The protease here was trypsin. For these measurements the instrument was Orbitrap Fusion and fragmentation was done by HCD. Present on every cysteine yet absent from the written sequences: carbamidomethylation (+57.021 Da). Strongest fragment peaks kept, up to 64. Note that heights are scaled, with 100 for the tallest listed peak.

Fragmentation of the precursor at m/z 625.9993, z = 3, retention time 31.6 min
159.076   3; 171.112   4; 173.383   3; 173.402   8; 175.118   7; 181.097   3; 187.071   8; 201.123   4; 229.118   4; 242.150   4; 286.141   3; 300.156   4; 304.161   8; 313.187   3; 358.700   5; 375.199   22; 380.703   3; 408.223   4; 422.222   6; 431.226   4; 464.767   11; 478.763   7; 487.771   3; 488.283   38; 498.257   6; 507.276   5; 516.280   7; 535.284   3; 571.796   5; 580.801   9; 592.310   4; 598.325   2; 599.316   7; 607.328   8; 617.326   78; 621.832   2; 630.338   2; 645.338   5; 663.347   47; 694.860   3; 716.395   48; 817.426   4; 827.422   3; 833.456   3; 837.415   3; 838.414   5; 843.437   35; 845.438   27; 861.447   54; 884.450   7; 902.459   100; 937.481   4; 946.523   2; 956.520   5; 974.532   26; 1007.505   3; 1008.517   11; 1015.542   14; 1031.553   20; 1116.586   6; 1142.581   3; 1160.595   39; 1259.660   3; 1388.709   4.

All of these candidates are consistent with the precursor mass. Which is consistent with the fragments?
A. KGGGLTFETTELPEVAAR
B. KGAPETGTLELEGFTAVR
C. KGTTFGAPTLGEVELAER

Choice C (KGTTFGAPTLGEVELAER). Totals of matched b and y ions: 2 for A, 1 for B and 28 for C.

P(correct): 99%
What each peak is: 175.118: y(1)+, 304.161: y(2)+, 375.199: y(3)+, 488.283: y(4)+, 617.326: y(5)+, 716.395: y(6)+, 358.700: y(6)++, 845.438: y(7)+, 902.459: y(8)+, 1015.542: y(9)+, 1116.586: y(10)+, 607.328: y(11)++, 535.284: b(5)+, 592.310: b(6)+, 663.347: b(7)+, 380.703: b(8)++, 861.447: b(9)+, 431.226: b(9)++, 974.532: b(10)+, 487.771: b(10)++, 1031.553: b(11)+, 516.280: b(11)++, 1160.595: b(12)+, 580.801: b(12)++, 1259.660: b(13)+, 630.338: b(13)++, 1388.709: b(14)+, 694.860: b(14)++, 599.316: y(5)-H2O+, 827.422: y(7)-H2O+, 884.450: y(8)-H2O+, 598.325: y(11)-H2O++, 645.338: b(7)-H2O+, 843.437: b(9)-H2O+, 422.222: b(9)-H2O++, 956.520: b(10)-H2O+, 478.763: b(10)-H2O++, 507.276: b(11)-H2O++, 1142.581: b(12)-H2O+, 571.796: b(12)-H2O++, 833.456: a(9)+, 159.076: int. GT, 171.112: int. LG, 187.071: int. GE, 201.123: int. EV-CO, 229.118: int. EV, 286.141: int. GEV, 300.156: int. LGE, 498.257: int. PTLGE